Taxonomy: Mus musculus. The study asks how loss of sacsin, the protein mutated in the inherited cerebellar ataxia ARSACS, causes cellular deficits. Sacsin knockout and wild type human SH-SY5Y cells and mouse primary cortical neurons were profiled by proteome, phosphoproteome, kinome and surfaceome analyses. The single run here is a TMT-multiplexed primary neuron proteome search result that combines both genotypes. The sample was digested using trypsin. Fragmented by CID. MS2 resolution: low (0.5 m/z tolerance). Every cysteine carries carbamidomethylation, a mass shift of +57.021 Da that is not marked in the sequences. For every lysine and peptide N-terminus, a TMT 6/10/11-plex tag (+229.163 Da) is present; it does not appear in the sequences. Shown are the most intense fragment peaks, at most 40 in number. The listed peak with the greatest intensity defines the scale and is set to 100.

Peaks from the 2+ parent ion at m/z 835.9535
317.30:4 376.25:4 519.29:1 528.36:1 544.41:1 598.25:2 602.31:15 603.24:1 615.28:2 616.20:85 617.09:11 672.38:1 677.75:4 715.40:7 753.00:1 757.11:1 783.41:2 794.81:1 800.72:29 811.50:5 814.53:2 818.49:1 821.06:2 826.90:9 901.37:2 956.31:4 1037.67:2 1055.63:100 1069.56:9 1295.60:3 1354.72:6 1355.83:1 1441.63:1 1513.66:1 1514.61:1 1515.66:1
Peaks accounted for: 317.30 [b1]; 376.25 [y1]; 602.31 [y3]; 603.24 [y3 M+1]; 616.20 [b4]; 617.09 [b4 M+1]; 677.75 [y11(2+)]; 715.40 [y4]; 826.90 [p-H2O(2+)]; 956.31 [b8]; 1055.63 [y8]; 1069.56 [b9]; 1295.60 [b11]; 1354.72 [y11]; 1355.83 [y11 M+1]
Ranked matches:
#1 SPSDPGGELPEK, probability 0.99
Precursor error: -0.2 ppm; Share of listed intensity explained: 81%; Backbone bonds with an ion: 5 of 11; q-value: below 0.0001; Species: Mus musculus; Measured neutral mass: 1669.892 Da; Residues the ladder does not order: P2-D4, P5-E8, P10-E11